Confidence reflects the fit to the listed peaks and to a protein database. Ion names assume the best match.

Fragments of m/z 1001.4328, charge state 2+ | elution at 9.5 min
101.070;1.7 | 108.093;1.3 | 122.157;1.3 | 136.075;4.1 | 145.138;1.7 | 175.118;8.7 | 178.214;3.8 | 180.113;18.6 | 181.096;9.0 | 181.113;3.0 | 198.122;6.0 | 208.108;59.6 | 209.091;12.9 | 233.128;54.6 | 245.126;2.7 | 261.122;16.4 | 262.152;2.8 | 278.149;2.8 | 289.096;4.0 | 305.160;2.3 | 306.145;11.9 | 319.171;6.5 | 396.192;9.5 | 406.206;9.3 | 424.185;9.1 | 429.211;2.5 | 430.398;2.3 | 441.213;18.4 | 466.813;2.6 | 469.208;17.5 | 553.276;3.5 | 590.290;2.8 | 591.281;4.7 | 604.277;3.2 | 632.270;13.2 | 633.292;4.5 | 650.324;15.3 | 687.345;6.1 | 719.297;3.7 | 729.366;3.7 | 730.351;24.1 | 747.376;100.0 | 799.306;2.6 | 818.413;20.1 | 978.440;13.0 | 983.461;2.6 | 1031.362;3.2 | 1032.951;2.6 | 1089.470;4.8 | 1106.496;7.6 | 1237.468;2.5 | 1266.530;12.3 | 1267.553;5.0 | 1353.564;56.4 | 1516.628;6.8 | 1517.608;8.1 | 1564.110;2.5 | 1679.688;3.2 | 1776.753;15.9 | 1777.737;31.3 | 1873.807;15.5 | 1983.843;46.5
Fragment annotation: 175.118 = y1, 262.152 = y2, 319.171 = y3, 406.206 = y4, 553.276 = y5, 650.324 = y6, 747.376 = y7, 818.413 = y8, 978.440 = y9, 1106.496 = y10, 1266.530 = y11, 1353.564 = y12, 1516.628 = y13, 1679.688 = y14, 1776.753 = y15, 1873.807 = y16, 245.126 = y2-NH3, 633.292 = y6-NH3, 729.366 = y7-H2O, 730.351 = y7-NH3, 1089.470 = y10-NH3, 208.108 = b2-H2O, 209.091 = b2-NH3, 305.160 = b3-H2O, 306.145 = b3-NH3, 469.208 = b4-NH3, 632.270 = b5-NH3, 719.297 = b6-NH3, 1237.468 = b10-H2O, 101.070 = a1, 198.122 = a2, 233.128 = int(PY-CO), 261.122 = int(PY), 289.096 = int(C[+57.0215]Q), 424.185 = int(PYY), 429.211 = int(PPFS), 799.306 = int(PYYSC[+57.0215]Q), 136.075 = imm. Y
Sequence: QPPYYSC[+57.0215]QC[+57.0215]APPFSGSR [0.99]
Mods: carbamidomethylation on C7 and carbamidomethylation on C9
Elemental formula: C87H124N24O27S2
Matched intensity: 74%
Bonds covered: 16 of 16

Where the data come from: Proteolysis was carried out with trypsin. The instrument used was Orbitrap Fusion Lumos.